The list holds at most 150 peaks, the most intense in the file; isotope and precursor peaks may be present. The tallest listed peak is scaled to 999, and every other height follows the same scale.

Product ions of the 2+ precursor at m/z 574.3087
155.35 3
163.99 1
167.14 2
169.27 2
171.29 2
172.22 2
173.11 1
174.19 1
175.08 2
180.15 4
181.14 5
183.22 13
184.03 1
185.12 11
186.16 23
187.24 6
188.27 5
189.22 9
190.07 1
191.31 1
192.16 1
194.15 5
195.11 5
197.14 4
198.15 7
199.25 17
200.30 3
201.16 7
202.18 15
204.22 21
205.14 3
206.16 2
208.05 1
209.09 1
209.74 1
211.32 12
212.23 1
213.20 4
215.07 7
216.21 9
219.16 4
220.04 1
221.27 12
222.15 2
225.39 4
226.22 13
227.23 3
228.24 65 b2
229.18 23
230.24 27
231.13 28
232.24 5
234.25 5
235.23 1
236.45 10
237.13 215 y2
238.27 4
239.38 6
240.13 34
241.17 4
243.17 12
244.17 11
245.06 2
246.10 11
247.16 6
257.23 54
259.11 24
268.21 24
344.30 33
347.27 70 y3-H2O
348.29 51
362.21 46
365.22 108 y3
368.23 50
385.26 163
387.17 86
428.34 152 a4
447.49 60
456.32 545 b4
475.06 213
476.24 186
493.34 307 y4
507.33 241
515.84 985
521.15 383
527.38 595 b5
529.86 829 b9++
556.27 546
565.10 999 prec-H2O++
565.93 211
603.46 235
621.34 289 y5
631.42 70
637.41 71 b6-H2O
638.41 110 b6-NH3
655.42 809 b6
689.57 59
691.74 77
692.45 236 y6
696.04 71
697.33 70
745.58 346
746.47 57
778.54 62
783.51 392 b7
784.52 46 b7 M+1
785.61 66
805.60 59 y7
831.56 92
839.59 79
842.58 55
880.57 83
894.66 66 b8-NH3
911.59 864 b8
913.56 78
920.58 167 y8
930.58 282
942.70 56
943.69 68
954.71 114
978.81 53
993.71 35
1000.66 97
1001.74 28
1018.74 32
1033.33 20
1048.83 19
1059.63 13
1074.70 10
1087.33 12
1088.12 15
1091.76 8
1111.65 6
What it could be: {"VKDLAQQQFA": "99%"}
Elemental formula: C51H82N14O16; Monoisotopic mass: 1146.6033 Da; Share of listed intensity explained: 53%; Specificity: one end was not made by the enzyme

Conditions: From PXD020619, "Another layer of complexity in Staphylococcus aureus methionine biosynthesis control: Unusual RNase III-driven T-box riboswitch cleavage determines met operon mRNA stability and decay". Organism: Staphylococcus aureus subsp. aureus str. Newman. Conditions of this sample: strain: Newman; material: cells; medium: chemically defined medium without methionine; treatment: methionine addition after methionine deprivation; dose: 10 mM methionine. The proteins were cleaved with trypsin. Fragment masses are of low resolution, good to about 0.5 m/z.